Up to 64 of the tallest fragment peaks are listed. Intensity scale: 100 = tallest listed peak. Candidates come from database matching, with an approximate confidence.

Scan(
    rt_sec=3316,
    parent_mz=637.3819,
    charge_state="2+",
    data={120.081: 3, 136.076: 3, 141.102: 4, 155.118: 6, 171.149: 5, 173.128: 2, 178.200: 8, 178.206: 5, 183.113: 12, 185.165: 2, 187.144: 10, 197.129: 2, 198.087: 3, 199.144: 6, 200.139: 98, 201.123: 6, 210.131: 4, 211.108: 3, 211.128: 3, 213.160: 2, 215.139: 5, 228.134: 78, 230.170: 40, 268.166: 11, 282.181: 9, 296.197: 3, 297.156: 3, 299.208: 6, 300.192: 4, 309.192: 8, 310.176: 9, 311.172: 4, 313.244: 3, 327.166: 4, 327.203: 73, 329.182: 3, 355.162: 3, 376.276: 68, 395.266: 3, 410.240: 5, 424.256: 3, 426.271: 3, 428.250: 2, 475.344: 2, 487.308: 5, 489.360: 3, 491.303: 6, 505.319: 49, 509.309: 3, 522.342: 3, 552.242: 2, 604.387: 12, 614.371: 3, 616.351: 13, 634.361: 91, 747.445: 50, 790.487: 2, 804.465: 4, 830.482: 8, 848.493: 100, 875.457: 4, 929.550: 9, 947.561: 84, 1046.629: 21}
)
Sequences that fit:
* NLVVTIEEK(tmt), high, 99%
Mods: a TMT 6/10/11-plex tag on K9
Elemental formula: C54[13C]4H101N12[15N]O18
Matched intensity: 88%
Cleavages seen: 7 of 8
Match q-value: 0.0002
Protein match: Guanylate-binding protein 7 (Gbp7, Q91Z40)
Protein positions: 382-390
Organism: Mus musculus
Marked peaks:
| m/z | ion |
|---|---|
| 848.493 | y5 |
| 200.139 | a2 |
| 634.361 | y3 |
| 947.561 | y6 |
| 228.134 | b2 |
| 327.203 | b3 |
| 376.276 | y1 |
| 747.445 | y4 |
| 505.319 | y2 |
| 230.170 | tag ion |
| 1046.629 | y7 |
| 616.351 | y3-H2O |
| 183.113 | internal-VT-H2O |
| 187.144 | internal-TI-CO |
| 310.176 | b3-NH3 |
| 929.550 | y6-H2O |
| 282.181 | internal-VVT-H2O |
| 309.192 | b3-H2O |
| 830.482 | y5-H2O |
| 201.123 | internal-VT |
| 299.208 | a3 |
| 199.144 | internal-VV |
| 487.308 | y2-H2O |
| 171.149 | internal-VV-CO |
| 215.139 | internal-TI |
| 300.192 | internal-VVT |
| 509.309 | b5-H2O |
| 426.271 | b4 |
| 211.108 | b2-NH3 |
| 185.165 | internal-LV-CO |
| 213.160 | internal-LV |
| 173.128 | internal-VT-CO |
| 197.129 | internal-TI-H2O |

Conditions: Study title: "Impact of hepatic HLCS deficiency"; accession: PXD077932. Sample from Mus musculus. Recorded for this sample: run type: fraction series; material: liver; genotype: Hlcs floxed; time: 24 h fasted; tmt mix: eGFP-injected control and iCre-injected Hlcs liver knockout; fraction: 19. Protease for the digest: trypsin. Fragment spectra were generated by HCD and measured on Orbitrap Fusion Lumos.